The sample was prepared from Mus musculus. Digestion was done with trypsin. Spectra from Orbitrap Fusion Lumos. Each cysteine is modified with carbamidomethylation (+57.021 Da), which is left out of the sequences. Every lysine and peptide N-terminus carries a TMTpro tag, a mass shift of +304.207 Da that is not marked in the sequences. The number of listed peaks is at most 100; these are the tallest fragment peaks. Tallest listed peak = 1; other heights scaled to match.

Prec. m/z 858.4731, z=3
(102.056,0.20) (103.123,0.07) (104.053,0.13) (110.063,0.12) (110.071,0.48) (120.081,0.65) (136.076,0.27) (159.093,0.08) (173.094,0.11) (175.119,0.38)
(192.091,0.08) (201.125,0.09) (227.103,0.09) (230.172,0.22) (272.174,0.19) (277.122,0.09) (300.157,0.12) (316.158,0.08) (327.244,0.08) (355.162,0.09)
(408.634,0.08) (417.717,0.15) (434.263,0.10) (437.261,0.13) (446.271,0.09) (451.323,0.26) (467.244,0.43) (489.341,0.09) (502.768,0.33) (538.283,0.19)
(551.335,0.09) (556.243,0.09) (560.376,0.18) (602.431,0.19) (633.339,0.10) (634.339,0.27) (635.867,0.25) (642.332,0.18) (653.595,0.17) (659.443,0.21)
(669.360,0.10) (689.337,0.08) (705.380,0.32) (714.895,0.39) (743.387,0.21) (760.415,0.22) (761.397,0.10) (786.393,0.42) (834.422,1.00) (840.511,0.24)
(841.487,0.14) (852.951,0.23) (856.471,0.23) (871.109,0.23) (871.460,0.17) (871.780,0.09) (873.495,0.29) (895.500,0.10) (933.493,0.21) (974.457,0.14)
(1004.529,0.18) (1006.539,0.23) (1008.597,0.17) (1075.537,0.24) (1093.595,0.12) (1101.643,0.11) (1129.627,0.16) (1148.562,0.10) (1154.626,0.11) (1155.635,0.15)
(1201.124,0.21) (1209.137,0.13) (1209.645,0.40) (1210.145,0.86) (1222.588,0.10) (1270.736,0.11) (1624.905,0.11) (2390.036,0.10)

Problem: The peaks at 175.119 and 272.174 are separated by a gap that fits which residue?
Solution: Spacing 97.055 -> proline (P), residue mass 97.053.

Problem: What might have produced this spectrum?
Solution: EEAAEVAALDVANIISSTGRPR, confident

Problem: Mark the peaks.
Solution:
102.056 → immonium E
175.119 → y1+
272.174 → y2+
300.157 → AEV internal
434.263 → b1+
634.339 → b3+
635.867 → y12++
705.380 → b4+
743.387 → y7-NH3+
760.415 → y7+
834.422 → b5+
856.471 → y8-NH3+
873.495 → y8+
933.493 → b6+
1004.529 → b7+
1154.626 → y11-NH3+
1155.635 → y11-NH3+ iso1
1270.736 → y12+

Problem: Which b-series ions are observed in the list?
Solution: b1, b3, b4, b5, b6 and b7.

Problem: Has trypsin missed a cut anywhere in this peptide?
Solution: Count: 0.

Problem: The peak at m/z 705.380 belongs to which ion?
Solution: m/z 705.380 is b4+: the first 4 residues (EEAA), charge 1+.